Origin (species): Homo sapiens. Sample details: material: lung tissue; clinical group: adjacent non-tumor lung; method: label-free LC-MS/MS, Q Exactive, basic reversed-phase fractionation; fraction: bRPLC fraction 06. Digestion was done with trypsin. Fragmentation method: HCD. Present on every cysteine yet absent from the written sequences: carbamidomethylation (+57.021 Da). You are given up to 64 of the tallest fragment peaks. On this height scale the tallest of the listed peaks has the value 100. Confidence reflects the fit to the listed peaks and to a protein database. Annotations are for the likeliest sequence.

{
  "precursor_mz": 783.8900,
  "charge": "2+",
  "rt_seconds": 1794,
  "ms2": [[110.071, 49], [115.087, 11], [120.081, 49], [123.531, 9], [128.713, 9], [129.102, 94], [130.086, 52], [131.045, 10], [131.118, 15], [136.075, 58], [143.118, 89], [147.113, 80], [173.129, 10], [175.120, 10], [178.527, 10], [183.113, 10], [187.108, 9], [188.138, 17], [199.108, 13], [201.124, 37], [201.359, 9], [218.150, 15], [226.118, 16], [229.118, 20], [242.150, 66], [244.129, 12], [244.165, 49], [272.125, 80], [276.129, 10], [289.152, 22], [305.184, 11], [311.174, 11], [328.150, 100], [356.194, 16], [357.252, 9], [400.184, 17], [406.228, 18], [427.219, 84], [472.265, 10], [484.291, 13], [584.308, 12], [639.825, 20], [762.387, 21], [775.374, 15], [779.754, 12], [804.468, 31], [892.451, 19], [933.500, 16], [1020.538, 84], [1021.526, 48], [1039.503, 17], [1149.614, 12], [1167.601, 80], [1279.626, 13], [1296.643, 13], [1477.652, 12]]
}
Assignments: 147.11: y1; 218.15: y2; 305.18: y3; 406.23: y4; 804.47: y7; 933.50: y8; 1020.54: y9; 1167.60: y10; 584.31: y10^2; 272.13: b2; 400.18: b3; 129.10: y1-18; 130.09: y1-17; 201.12: y2-17; 639.83: y11-17^2; 131.05: a1; 244.13: a2; 775.37: p-17^2; 120.08: immonium F
Candidate: [Carbamyl]-DLQFSEIRETSAK
Estimated probability: 99%
Precursor mass error: -2.0 ppm